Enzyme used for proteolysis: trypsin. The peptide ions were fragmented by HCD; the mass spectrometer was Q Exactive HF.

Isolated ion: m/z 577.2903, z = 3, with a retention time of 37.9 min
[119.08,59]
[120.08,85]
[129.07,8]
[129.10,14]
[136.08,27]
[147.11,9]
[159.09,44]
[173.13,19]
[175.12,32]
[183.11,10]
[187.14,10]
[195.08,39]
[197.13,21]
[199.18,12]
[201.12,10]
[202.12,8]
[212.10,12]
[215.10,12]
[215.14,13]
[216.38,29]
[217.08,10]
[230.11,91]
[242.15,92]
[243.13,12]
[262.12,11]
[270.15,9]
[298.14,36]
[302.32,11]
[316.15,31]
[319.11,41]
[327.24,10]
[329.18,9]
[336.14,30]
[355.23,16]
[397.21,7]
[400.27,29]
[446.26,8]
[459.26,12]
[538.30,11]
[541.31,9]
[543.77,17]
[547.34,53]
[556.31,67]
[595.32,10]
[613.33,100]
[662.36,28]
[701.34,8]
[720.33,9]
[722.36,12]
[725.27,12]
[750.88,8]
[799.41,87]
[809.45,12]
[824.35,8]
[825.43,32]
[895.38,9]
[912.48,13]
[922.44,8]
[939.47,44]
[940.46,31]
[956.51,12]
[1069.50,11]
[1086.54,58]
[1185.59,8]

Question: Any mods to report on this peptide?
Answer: No, nothing to report.

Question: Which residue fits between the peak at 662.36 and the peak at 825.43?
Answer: That is a gap of 163.07, so it matches tyrosine (Y) (residue mass 163.06).

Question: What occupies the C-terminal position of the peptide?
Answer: Arginine, written R.

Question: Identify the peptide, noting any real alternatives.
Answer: TQVDTVFNYDFPKR [99%]

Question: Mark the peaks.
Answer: 175.12 is y(1), 400.27 is y(3), 547.34 is y(4), 662.36 is y(5), 825.43 is y(6), 939.47 is y(7), 1086.54 is y(8), 543.77 is y(8) 2+, 701.34 is y(11) 2+, 750.88 is y(12) 2+, 230.11 is b(2), 329.18 is b(3), 922.44 is y(7)-NH3, 212.10 is b(2)-H2O, 202.12 is a(2), 298.14 is internal VDT-H2O, 316.15 is internal VDT, 120.08 is Imm-F, 136.08 is Imm-Y
Probably co-isolated: GALLWGPPGTGK [z=2] - 129.07 is b(2), 147.11 is y(1), 242.15 is b(3), 355.23 is b(4), 459.26 is y(5), 541.31 is b(5), 556.31 is y(6), 613.33 is y(7), 799.41 is y(8)